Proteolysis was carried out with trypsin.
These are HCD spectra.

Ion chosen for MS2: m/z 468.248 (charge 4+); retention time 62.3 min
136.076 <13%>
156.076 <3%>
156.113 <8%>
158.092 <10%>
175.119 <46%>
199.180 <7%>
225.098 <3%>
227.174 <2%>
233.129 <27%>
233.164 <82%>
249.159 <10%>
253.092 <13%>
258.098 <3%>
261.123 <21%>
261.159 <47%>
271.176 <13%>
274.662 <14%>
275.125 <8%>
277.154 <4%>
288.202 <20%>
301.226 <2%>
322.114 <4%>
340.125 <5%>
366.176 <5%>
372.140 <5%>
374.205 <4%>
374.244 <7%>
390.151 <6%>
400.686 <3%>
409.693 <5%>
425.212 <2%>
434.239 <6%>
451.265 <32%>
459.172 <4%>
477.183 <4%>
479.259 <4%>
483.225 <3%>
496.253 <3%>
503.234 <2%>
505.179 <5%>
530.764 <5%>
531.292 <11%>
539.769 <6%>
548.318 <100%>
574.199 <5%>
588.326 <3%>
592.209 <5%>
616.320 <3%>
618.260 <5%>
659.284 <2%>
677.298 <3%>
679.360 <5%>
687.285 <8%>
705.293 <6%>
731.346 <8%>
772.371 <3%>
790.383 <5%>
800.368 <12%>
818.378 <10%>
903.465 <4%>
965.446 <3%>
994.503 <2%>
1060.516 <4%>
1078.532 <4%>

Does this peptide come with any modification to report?
No, none to report.

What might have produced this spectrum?
LFLLDHHDSIMPYLR [0.98]

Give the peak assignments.
m/z 175.119: y1
m/z 288.202: y2
m/z 451.265: y3
m/z 548.318: y4
m/z 274.662: y4²⁺
m/z 679.360: y5
m/z 994.503: y8
m/z 261.159: b2
m/z 374.244: b3
m/z 496.253: b8²⁺
m/z 1078.532: b9
m/z 539.769: b9²⁺
m/z 158.092: y1-NH3
m/z 271.176: y2-NH3
m/z 434.239: y3-NH3
m/z 531.292: y4-NH3
m/z 1060.516: b9-H2O
m/z 530.764: b9-H2O²⁺
m/z 233.164: a2
m/z 199.180: internal LL-CO
m/z 225.098: internal DH-CO
m/z 227.174: internal LL
m/z 233.129: internal PY-CO
m/z 249.159: internal YL-CO
m/z 253.092: internal DH
m/z 261.123: internal PY
m/z 275.125: internal HH
m/z 277.154: internal YL
m/z 322.114: internal HDS-H2O
m/z 340.125: internal HDS
m/z 366.176: internal LDH
m/z 374.205: internal PYL
m/z 390.151: internal DHH
m/z 477.183: internal HHDS
m/z 479.259: internal LLDH
m/z 503.234: internal LDHH
m/z 505.179: internal DHHD
m/z 136.076: immonium Y